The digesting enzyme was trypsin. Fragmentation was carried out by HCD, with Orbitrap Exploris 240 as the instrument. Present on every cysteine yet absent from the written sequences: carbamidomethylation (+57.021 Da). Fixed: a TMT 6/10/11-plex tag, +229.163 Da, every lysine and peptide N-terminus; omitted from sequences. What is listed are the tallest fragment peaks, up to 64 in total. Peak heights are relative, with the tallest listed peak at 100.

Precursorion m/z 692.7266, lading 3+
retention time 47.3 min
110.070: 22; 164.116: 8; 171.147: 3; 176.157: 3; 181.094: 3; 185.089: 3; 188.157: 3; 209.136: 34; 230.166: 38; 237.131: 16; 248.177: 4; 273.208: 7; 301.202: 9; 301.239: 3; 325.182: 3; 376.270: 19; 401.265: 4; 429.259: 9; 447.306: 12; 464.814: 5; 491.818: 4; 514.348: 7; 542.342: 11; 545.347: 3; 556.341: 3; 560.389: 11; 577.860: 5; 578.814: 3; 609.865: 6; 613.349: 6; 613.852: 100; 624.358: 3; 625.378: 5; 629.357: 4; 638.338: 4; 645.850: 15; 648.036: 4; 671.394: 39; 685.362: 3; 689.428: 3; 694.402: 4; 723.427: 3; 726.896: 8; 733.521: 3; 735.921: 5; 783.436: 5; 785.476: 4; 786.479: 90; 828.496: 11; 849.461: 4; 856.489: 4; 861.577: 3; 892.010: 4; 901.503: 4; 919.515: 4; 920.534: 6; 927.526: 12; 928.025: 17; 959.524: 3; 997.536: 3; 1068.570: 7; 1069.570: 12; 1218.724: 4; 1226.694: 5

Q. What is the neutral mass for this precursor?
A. A neutral mass of 2075.158 Da follows from (m/z − 1.00728) × 3.

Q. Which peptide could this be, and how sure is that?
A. AQLM[Oxidation]KEDPELAK (prob. 99%)

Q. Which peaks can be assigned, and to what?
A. y5+ at 786.48, precursor-CH4SO+++ at 671.39, tag ion at 230.17, y1+ at 376.27, b7++ at 645.85, y2+ at 447.31, b3+ at 542.34, y3+ at 560.39, b2+ at 429.26, b1+ at 301.20, a3+ at 514.35, a1+ at 273.21, b7-CH4SO+ at 1226.69, b4-CH4SO+ at 625.38, y6+ at 901.50, y8++ at 694.40, a2+ at 401.27, y4+ at 689.43

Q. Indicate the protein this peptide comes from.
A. E3 ubiquitin-protein ligase TRIP12 (Trip12, G5E870), residues 854 to 865.

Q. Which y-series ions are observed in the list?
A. y1, y2, y3, y4, y5, y6 and y8.